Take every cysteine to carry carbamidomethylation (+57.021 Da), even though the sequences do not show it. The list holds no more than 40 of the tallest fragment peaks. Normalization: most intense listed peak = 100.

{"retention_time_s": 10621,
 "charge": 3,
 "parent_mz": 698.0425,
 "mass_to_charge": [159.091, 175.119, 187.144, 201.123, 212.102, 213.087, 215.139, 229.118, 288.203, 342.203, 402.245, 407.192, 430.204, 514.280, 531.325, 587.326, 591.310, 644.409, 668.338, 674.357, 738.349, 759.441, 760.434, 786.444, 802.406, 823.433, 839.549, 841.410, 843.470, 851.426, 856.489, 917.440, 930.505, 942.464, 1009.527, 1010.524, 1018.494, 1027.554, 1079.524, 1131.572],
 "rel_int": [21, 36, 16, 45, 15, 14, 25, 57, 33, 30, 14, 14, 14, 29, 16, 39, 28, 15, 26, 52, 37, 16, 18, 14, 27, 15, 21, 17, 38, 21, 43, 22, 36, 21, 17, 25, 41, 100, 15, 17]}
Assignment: LTPPPDLAM(ox)LPSGGAQLELR (0.90)
Formula: C92H154N24O29S
Theoretical neutral mass: 2091.1034 Da
Precursor error: +1.1 ppm
Cleavages seen: 7 of 19
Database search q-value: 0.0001
Protein match: Growth/differentiation factor 15 (Gdf15, Q3UNI4)
Location: 159-178
Species: Mus musculus
Stretches of unproven order: L1-T2, P3-L10, G14-E18
Fragment annotation: 175.119 -> y1 | 288.203 -> y2 | 786.444 -> y7 | 843.470 -> y8 | 930.505 -> y9 | 1027.554 -> y10 | 514.280 -> y10^2 | 215.139 -> b2 | 1010.524 -> y10-NH3 | 187.144 -> a2 | 407.192 -> PPPD internal | 591.310 -> PPPDLA internal

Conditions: The sample was prepared from Mus musculus. The sample: strain: conditionally immortalized mouse podocyte line; material: differentiated podocytes (cultured cells); treatment: dasatinib; dose: 2 µM; time: 1 h treatment; extract: phosphotyrosine immunoprecipitation, in-gel trypsin digest. Cleaved with trypsin. The mass spectrometer used for acquisition was Q Exactive.